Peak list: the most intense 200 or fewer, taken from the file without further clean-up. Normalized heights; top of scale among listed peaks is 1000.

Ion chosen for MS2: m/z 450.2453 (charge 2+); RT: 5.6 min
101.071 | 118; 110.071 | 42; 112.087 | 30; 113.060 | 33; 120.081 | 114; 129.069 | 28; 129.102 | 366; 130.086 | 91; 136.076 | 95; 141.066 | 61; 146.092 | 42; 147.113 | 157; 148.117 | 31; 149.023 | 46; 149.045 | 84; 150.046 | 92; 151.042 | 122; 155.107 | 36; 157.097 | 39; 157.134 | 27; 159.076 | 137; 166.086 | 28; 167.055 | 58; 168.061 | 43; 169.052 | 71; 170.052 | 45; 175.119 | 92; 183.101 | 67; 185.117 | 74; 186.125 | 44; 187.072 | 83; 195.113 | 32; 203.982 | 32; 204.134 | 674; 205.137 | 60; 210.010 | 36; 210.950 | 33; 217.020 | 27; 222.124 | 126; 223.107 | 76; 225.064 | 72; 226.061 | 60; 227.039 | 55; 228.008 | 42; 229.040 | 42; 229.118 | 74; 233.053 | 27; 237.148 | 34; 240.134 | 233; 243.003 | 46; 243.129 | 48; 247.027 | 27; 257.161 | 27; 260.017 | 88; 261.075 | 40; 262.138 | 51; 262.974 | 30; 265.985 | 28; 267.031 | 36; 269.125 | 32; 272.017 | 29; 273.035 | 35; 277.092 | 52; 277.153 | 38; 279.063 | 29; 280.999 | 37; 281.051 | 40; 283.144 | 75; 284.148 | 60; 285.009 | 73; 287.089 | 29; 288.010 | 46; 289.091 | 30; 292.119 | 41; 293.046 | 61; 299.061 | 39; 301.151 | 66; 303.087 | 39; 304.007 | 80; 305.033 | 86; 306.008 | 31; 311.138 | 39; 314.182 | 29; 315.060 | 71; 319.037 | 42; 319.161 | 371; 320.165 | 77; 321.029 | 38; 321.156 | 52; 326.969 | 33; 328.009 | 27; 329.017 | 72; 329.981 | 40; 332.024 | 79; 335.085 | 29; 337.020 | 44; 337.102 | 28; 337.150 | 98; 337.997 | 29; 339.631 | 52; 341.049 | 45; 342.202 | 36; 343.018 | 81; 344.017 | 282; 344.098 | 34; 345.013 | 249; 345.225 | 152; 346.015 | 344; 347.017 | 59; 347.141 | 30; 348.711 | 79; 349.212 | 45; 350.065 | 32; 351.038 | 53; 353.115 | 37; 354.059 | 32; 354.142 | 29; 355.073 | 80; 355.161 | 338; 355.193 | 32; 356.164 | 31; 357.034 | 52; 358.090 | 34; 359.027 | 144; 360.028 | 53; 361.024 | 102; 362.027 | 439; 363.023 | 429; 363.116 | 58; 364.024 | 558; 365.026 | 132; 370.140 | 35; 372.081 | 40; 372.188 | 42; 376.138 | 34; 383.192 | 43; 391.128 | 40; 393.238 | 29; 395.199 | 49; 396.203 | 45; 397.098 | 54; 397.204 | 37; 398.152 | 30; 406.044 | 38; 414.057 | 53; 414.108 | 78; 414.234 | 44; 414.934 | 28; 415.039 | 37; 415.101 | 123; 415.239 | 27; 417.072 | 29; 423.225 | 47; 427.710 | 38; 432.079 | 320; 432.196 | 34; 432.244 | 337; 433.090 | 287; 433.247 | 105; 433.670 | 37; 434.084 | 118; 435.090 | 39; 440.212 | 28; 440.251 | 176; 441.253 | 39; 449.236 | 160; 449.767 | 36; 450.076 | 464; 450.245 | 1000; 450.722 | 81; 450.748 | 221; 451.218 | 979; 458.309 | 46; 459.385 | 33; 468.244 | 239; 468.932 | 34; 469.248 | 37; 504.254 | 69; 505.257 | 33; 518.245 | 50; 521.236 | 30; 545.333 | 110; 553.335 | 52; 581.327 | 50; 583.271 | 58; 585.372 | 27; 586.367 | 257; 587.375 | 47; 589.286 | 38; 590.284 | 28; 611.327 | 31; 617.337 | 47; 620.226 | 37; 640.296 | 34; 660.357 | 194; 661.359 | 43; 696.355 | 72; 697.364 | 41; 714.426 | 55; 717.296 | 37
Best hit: [Gln->pyro-Glu]-QKDIIDGK
Confidence in the match: almost certain, 99%
Chemical formula: C39H66N10O14 | Calculated monoisotopic mass: 898.4760 Da | Mass error: +0.1 ppm | Share of listed intensity explained: 32% | Bonds covered: 6 of 7 | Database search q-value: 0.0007 | Residues the ladder does not order: Q1-K2
Ion assignments: 147.113 y1 +K, 204.134 y2 +G, 319.161 y3 +D, 432.244 y4 +I, 545.333 y5 +I, 660.357 y6 +D, 240.134 b2 +[Gln->pyro-Glu]-QK, 355.161 b3 +D, 468.244 b4 +I, 581.327 b5 +I, 696.355 b6 +D, 129.102 y1-18, 130.086 y1-17, 186.125 y2-18, 301.151 y3-18, 414.234 y4-18, 222.124 b2-18, 223.107 b2-17, 337.150 b3-18, 440.251 a4, 553.335 a5, 450.245 p^2, 342.202 internal-DII, 101.071 immonium Q, 148.117 y1+i, 205.137 y2+i, 320.165 y3+i, 356.164 b3+i, 433.247 y4+i, 441.253 a4+i, 450.748 p^2+i, 469.248 b4+i, 661.359 y6+i, 697.364 b6+i

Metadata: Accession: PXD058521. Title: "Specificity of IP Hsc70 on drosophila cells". Source species: Drosophila melanogaster. Recorded for this sample: material: cells. The enzyme used for digestion was trypsin. MS/MS on Q Exactive HF, fragmentation by HCD.